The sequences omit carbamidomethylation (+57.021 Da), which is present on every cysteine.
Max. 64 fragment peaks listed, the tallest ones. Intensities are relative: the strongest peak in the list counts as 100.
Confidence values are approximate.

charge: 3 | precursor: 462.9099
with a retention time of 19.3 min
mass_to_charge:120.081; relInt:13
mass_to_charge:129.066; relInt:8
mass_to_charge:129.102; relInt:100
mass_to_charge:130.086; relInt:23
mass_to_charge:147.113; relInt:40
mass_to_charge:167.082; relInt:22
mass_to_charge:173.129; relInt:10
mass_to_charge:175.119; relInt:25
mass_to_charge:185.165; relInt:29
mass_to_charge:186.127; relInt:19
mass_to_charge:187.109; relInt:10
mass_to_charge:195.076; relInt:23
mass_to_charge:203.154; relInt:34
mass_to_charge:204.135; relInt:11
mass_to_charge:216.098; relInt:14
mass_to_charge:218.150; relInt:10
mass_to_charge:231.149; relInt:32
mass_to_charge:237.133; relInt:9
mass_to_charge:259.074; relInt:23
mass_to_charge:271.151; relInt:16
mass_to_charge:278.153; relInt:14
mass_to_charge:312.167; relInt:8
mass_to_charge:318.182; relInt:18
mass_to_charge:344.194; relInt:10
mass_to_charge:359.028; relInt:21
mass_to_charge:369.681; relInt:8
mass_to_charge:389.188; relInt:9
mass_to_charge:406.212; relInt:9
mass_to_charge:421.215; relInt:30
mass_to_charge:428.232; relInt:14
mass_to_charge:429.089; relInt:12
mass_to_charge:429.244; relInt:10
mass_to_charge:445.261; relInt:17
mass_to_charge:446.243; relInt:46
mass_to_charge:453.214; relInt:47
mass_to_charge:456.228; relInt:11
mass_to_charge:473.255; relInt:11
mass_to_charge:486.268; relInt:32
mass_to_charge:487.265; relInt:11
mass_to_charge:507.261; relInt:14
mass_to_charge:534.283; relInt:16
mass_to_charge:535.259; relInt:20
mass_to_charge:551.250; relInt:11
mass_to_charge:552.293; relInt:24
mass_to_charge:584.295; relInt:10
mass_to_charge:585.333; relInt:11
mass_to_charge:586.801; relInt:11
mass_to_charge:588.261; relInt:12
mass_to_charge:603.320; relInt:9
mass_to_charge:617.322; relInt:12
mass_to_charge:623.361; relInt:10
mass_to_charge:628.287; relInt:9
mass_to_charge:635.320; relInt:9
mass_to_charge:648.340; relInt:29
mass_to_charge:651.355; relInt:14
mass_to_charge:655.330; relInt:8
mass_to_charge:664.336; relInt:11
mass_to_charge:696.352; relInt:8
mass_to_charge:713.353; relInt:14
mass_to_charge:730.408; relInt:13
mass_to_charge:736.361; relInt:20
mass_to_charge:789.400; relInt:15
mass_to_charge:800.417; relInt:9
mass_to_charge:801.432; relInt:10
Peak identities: 147.113 y_1, 278.153 y_2, 406.212 y_3, 507.261 y_4, 635.320 y_5, 736.361 y_6, 271.151 b_2, 552.293 b_5, 651.355 b_6, 129.102 y_1-H2O, 130.086 y_1-NH3, 389.188 y_3-NH3, 534.283 b_5-H2O, 535.259 b_5-NH3, 623.361 a_6
Leading candidate: RNPPSVTQTQMK
How sure: confident, 99%
Formula: C57H99N19O19S
Theoretical neutral mass: 1385.7085 Da
Cleavages seen: 8 of 11
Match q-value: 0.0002
From protein: FZ domain-containing protein (LOC127366462, A0A8C4H0P9)
Residues: 567-578
Species: Dicentrarchus labrax
Measured neutral mass: 1385.708 Da
Order not shown by the fragments: R1-N2, P3-S5

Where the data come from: The biological material was derived from Dicentrarchus labrax. Conditions of this sample: material: blood serum. Enzyme: trypsin. The instrument in this experiment was Orbitrap Exploris 480.